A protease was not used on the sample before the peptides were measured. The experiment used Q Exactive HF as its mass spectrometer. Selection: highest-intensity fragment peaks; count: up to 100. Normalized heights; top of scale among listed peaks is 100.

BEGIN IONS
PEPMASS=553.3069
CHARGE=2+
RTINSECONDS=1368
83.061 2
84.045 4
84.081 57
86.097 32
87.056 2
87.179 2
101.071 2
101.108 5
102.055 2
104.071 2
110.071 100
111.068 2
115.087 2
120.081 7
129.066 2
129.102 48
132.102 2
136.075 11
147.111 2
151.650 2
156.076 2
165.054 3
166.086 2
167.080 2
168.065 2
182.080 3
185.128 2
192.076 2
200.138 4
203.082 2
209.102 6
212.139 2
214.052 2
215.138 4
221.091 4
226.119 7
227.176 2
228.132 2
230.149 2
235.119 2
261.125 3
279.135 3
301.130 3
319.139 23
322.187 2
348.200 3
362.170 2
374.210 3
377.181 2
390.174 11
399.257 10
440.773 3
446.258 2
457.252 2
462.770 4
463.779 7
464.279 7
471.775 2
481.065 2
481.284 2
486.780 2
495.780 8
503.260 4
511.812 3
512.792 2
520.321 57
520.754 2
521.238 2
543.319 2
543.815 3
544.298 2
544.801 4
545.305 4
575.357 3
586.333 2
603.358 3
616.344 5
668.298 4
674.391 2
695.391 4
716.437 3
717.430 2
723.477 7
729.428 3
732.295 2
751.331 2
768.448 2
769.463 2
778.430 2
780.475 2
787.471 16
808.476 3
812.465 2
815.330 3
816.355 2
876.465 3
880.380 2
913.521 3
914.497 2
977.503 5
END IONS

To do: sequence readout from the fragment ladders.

The precursor m/z of 553.3069 at charge 2+ translates to a neutral mass of 1104.599 Da.

Start at 19.018 (water plus a proton) and follow the y series from the C-terminus:
y1 182.080: +163.062 = Y
y2 319.139: +137.059 = H
y3 390.174: +71.035 = A
y4 503.260: +113.086 = L/I
y5 616.344: +113.084 = L/I
y6 729.428: +113.084 = L/I
y7 876.465: +147.037 = M(+15.99)
y8 977.503: +101.038 = T
Subtract the last y ion from the whole peptide (MH+): 128.10 = K

b fragments, read from the N-terminus, starting with one proton (1.007):
b2 230.149: +229.142 = a gap, perhaps K + T
b3 377.181: +147.032 = M(+15.99)
b5 603.358: +226.177 = maybe L/I + L/I
b6 716.437: +113.079 = L/I
b7 787.471: +71.034 = A
What remains between the final b ion and the whole peptide (MH+, less water)? 300.12 = a gap, perhaps H + Y, or N + W

For the matched peptide, KTM(+15.99)LLIAHY, the calculated mass is 1104.600 Da. The mass differences alone cannot distinguish L from I.

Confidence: firm
Assigned peaks: 84.081 (imm. K-NH3) | 86.097 (imm. L/I) | 101.108 (a1) | 110.071 (imm. H) | 136.075 (imm. Y) | 182.080 (y1) | 212.139 (b2-H2O) | 230.149 (b2) | 301.130 (y2-H2O) | 319.139 (y2) | 322.187 (internal-IAH) | 362.170 (internal-TM(+15.99)L) | 374.210 (internal-M(+15.99)LL) | 377.181 (b3) | 390.174 (y3) | 462.770 (b8^2) | 503.260 (y4) | 544.298 (precursor-H2O^2) | 575.357 (a5) | 586.333 (b5-NH3) | 603.358 (b5) | 616.344 (y5) | 716.437 (b6) | 717.430 (b6 iso1) | 723.477 (b7-CH4SO) | 729.428 (y6) | 769.463 (b7-H2O) | 787.471 (b7) | 812.465 (y7-CH4SO) | 876.465 (y7) | 913.521 (y8-CH4SO) | 977.503 (y8)